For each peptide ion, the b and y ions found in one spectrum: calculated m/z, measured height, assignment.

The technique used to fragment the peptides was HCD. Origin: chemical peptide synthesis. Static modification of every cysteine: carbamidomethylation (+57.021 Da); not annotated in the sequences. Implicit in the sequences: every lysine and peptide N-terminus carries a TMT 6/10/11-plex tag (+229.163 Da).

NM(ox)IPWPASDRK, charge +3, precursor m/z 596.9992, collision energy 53
266.692 (160) <y2++>
324.206 (70) <y3++>
344.213 (999) <b1>
376.276 (350) <y1>
403.240 (20) <y5++>
451.766 (90) <y6++>
491.249 (230) <b2>
532.377 (110) <y2>
544.806 (20) <y7++>
593.333 (20) <y8++>
604.333 (30) <b3>
734.436 (10) <y4>
805.473 (10) <y5>
902.526 (90) <y6>
1088.605 (20) <y7>
1185.658 (20) <y8>

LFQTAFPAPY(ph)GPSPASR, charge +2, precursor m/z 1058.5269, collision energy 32
175.119 (230) <y1>
262.151 (160) <y2>
333.188 (20) <y3>
343.254 (759) <b1>
430.241 (360) <y4>
490.323 (470) <b2>
506.218 (30) <y9++>
517.273 (30) <y5>
614.326 (90) <y6>
618.381 (440) <b3>
671.347 (140) <y7>
719.429 (390) <b4>
790.466 (749) <b5>
937.534 (999) <b6>
1011.430 (599) <y9>
1034.587 (50) <b7>
1082.467 (120) <y10>
1105.624 (370) <b8>
1179.519 (749) <y11>
1326.588 (180) <y12>
1397.625 (110) <y13>
1445.707 (20) <b10>
1498.673 (80) <y14>
1502.728 (10) <b11>
1773.800 (40) <y16>
1941.935 (10) <b16>

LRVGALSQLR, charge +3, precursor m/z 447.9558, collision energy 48
175.119 (999) <y1>
250.181 (250) <b2++>
288.203 (150) <y2>
328.226 (90) <b4++>
343.254 (340) <b1>
363.745 (300) <b5++>
416.262 (100) <y3>
420.287 (180) <b6++>
463.803 (120) <b7++>
499.355 (30) <b2>
500.307 (10) <y9++>
503.294 (390) <y4>
527.832 (30) <b8++>
616.378 (110) <y5>
655.445 (40) <b4>
687.415 (40) <y6>
726.482 (50) <b5>
744.436 (160) <y7>
839.566 (20) <b6>
843.505 (70) <y8>
926.598 (20) <b7>

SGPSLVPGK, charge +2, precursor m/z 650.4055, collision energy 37
317.202 (130) <b1>
374.224 (130) <b2>
376.276 (100) <y1>
433.297 (40) <y2>
530.350 (999) <y3>
558.308 (120) <b4>
629.418 (140) <y4>
671.393 (410) <b5>
770.461 (430) <b6>
829.534 (20) <y6>
924.535 (10) <b8>
926.587 (50) <y7>
983.609 (50) <y8>

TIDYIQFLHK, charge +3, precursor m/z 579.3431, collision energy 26
257.171 (509) <y2++>
313.713 (190) <y3++>
376.276 (390) <y1>
387.247 (190) <y4++>
444.302 (20) <b2>
451.276 (110) <y5++>
507.819 (20) <y6++>
513.335 (999) <y2>
559.329 (210) <b3>
589.350 (180) <y7++>
626.419 (290) <y3>
646.864 (10) <y8++>
680.877 (160) <b9++>
703.406 (20) <y9++>
722.392 (470) <b4>
773.487 (250) <y4>
835.476 (350) <b5>
901.546 (70) <y5>
963.535 (450) <b6>
1110.603 (240) <b7>
1223.687 (170) <b8>

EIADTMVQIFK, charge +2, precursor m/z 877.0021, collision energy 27
359.213 (559) <b1>
376.276 (589) <y1>
472.297 (480) <b2>
523.344 (659) <y2>
543.334 (270) <b3>
636.428 (340) <y3>
658.361 (999) <b4>
759.409 (230) <b5>
764.487 (400) <y4>
863.555 (260) <y5>
890.449 (380) <b6>
989.518 (310) <b7>
994.596 (160) <y6>
1095.643 (509) <y7>
1117.576 (230) <b8>
1210.670 (140) <y8>
1230.660 (210) <b9>
1281.707 (180) <y9>
1377.729 (110) <b10>
1394.792 (110) <y10>